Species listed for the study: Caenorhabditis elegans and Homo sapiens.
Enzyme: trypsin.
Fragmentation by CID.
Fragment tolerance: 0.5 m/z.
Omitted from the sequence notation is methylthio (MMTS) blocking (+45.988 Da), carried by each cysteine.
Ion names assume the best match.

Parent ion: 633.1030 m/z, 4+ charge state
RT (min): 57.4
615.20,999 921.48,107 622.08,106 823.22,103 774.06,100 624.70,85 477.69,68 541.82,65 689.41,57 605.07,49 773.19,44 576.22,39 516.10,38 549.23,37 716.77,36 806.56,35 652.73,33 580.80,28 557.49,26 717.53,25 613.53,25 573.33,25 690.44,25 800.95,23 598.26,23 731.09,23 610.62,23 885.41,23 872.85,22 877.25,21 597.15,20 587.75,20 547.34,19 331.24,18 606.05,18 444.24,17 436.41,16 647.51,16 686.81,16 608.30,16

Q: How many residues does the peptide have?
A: A total of 22 residues.

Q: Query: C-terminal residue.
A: Lysine (K)

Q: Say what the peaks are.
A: 573.33: y5, 716.77: y12(2+), 823.22: y14(2+) +VI, 689.41: b6, 885.41: b8 +PV, 921.48: b16(2+) or y16(2+), 690.44: b6 M+1

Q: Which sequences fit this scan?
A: LPEHVIPVVIEETEKKDEPSLK (firm, 99%)

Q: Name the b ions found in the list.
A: b6 and b8.

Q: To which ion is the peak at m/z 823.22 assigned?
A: Peak m/z 823.22 -> y14(2+): the last 14 residues (VIEETEKKDEPSLK), charge 2+.